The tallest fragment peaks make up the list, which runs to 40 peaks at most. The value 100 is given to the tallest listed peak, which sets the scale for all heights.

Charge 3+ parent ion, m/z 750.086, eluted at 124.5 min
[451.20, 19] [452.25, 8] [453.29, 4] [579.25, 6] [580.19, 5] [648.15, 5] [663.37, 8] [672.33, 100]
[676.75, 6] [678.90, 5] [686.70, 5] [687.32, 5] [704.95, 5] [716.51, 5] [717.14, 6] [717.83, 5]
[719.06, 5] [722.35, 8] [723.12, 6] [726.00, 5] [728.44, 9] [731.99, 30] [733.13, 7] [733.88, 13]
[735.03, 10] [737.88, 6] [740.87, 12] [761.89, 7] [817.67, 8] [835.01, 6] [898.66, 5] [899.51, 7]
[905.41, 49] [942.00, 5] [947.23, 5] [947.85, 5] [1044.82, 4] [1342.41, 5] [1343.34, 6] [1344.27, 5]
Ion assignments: y1 +K[+304.2071] at 451.20 | y2 +Q at 579.25 | y9++ at 672.33 | b6 at 905.41 | b10++ at 648.15 | b12++ +NL at 761.89 | b14++ +M[+15.9949]Q at 899.51 | b4-H2O at 687.32 | y1 iso1 at 452.25
Proposed peptide: [+304.2071]-VDGEVTPPPVNLM[+15.9949]QK[+304.2071] (0.90)
PTMs: a TMTpro tag on the N-terminus, oxidation on M13 and a TMTpro tag on K15; Formula: C87[13C]14H168N20[15N]4O30S; Theoretical neutral mass: 2247.2430 Da; Bonds covered: 5 of 14; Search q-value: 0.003; Precursor neutral mass: 2247.236 Da

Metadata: In terms of species, the sample is from Bacillus phage SPO1. Recorded for this sample: material: phage-infected cell lysate; extract: soluble protein after heat treatment (PISA); multiplexed conditions: buffer control, 3′3′-cGAMP 200 µM, 3′3′-cGG 200 µM; heat gradient 48–58 °C. Digestion of the proteins employed trypsin. Fragmentation: CID; instrument: Orbitrap Eclipse. The fragment scans are low resolution (about ±0.5 m/z).